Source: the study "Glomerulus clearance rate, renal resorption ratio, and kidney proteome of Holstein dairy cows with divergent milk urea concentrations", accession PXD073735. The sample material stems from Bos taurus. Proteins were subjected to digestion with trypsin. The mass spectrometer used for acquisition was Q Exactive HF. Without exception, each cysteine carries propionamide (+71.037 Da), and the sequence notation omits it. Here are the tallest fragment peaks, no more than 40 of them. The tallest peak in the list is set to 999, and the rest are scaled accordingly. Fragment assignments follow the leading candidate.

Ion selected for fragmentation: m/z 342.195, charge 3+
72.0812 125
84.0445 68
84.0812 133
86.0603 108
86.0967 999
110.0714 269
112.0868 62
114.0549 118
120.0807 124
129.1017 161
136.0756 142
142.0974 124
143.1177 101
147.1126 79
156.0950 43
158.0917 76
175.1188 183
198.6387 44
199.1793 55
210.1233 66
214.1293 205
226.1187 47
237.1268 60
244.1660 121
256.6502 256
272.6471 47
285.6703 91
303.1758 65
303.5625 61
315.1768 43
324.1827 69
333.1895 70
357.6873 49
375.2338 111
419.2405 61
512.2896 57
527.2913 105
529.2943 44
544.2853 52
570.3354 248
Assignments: 147.1126 is y1; 333.1895 is y2; 544.2853 is y4; 272.6471 is y4 2+; 214.1293 is b2; 156.0950 is b3 2+; 129.1017 is y1-H2O; 84.0812 is K-NH3 immonium; 86.0967 is L/I immonium; 112.0868 is R-NH3 immonium
Match: RGPLGPNWK
Confidence: 98%
Alternatives: none in contention
Chemical formula: C47H73N15O11
Calculated monoisotopic mass: 1023.5614 Da